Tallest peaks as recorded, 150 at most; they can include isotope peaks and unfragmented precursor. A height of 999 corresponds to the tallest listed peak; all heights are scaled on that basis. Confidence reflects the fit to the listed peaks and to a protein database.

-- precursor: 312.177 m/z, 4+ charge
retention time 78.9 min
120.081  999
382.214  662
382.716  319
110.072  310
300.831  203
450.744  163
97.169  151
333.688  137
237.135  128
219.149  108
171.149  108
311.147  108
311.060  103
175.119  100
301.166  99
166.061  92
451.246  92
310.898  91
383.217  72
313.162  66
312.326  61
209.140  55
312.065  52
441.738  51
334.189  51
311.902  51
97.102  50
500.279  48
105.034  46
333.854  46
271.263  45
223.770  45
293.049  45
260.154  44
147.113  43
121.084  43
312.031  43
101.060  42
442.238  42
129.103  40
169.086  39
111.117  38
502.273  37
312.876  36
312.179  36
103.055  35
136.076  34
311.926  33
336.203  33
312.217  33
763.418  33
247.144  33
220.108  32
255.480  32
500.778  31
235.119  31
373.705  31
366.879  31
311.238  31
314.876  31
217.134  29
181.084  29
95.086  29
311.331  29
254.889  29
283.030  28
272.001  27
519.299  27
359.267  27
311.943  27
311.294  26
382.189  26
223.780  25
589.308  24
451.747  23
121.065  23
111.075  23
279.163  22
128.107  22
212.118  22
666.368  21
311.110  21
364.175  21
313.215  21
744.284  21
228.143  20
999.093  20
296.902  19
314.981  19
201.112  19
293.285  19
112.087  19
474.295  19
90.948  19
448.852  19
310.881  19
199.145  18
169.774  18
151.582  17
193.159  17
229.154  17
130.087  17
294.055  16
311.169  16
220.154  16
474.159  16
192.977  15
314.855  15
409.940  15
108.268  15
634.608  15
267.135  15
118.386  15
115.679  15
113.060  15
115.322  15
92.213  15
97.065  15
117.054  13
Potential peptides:
- FVVHPFSTRR: 99%
Molecular formula: C58H88N18O13 | Theoretical neutral mass: 1244.6778 Da | Intensity explained: 63% | Bond coverage: 7 of 9 | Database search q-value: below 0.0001 | Neutral mass: 1244.679 Da | Order taken from the database: S7-R9
Assigned peaks:
ion	m/z
Imm-H	110.072
Imm-H+i	111.075
Imm-R-NH3	112.087
Imm-F	120.081
Imm-F+i	121.084
internal VV-CO	171.149
y1	175.119
internal VV	199.145
internal VH-CO	209.140
a2	219.149
a2+i	220.154
internal HP	235.119
internal VH	237.135
b2	247.144
y4^2	260.154
y7^3	300.831
y7^3+i	301.166
parent^4	312.179
y5^2	333.688
y8^3	333.854
internal VHP	334.189
internal VVH	336.203
y9^3	366.879
y6-NH3^2	373.705
internal HPF	382.189
y6^2	382.214
y6^2+i	382.716
y6^2+2i	383.217
y7-H2O^2	441.738
y7-H2O^2+i	442.238
y7^2	450.744
y7^2+i	451.246
y7^2+2i	451.747
y8^2	500.279
y8^2+i	500.778
y4-NH3	502.273
y4	519.299
internal PFSTR	589.308
y5	666.368
y6	763.418

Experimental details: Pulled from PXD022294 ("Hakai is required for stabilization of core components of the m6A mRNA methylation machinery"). This sample is of Drosophila melanogaster origin. Sample conditions: strain: S2R+; material: cells; genotype: control knockdown (lacZ dsRNA). Protein cleavage by trypsin. Instrument = Q Exactive Plus; fragmentation = HCD.